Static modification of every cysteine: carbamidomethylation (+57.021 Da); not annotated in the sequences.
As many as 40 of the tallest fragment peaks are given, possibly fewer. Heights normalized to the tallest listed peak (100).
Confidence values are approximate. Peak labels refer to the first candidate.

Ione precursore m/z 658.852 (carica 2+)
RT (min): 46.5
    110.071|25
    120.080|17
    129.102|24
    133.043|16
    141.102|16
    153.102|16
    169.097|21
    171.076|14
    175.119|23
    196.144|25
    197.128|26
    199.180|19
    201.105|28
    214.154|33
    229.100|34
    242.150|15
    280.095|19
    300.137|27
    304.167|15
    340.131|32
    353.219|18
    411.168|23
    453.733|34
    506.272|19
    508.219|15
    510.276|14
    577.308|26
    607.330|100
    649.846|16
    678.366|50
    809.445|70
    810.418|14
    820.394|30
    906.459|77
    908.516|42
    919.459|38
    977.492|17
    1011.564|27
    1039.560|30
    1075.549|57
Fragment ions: 120.080 is imm(F) | 175.119 is y1 | 214.154 is a2 | 242.150 is b2 | 506.272 is y4 | 577.308 is y5 | 649.846 is precursor-H2O++ | 820.394 is y7 | 919.459 is y8 | 1075.549 is y10
Call: QIGVVNEAPFSR (prob. 99%)
Mods: none | Chemical formula: C58H93N17O18 | Calculated monoisotopic mass: 1315.6884 Da | Bond coverage: 6 of 11 | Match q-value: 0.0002 | Organism: Homo sapiens | Precursor neutral mass: 1315.689 Da | Cleavage: one end was not made by the enzyme | Residues the ladder does not order: Q1-I2, G3-V4, N6-E7, P9-S11

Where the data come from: The biological source of the sample is Homo sapiens. Recorded for this sample: material: saliva. Enzymatic digestion was performed using trypsin. The peptide ions were fragmented by HCD; the mass spectrometer was Q Exactive.